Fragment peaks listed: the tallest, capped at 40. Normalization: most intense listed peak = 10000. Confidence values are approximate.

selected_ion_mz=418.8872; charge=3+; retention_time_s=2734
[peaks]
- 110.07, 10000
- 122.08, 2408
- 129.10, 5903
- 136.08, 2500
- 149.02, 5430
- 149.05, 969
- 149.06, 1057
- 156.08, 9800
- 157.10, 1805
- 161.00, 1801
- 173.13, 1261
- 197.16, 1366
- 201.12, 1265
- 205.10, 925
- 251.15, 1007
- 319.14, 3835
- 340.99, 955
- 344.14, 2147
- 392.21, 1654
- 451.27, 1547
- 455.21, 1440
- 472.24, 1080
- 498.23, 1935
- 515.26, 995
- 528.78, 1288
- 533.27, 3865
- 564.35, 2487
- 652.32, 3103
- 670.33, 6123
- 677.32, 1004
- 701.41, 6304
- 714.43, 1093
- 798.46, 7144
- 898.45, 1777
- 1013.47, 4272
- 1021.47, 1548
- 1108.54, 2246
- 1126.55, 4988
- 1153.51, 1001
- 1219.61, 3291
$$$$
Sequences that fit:
1. KLDDLHTLYH [99%]
Modifications: none
Chemical formula: C57H87N15O17
Mass error: -0.5 ppm
Share of listed intensity explained: 55%
Cleavages seen: 8 of 9
Precursor neutral mass: 1253.640 Da
Stretches of unproven order: T7-L8
Matched peaks: imm. H 110.07, y1 156.08, y5 670.33, y9 1126.55, y8 1013.47, y4 533.27, y2 319.14, y5-H2O 652.32, imm. Y 136.08, y9-H2O 1108.54, LDD internal 344.14, y8-H2O²⁺ 498.23, y7 898.45, y6²⁺ 392.21, b4-NH3 455.21, b4 472.24, LH internal 251.15, y4-H2O 515.26

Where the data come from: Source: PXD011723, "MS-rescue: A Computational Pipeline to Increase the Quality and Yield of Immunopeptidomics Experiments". Origin (species): Homo sapiens. Enzyme field: none; sample not digested. The experiment used Orbitrap Fusion Lumos as its mass spectrometer.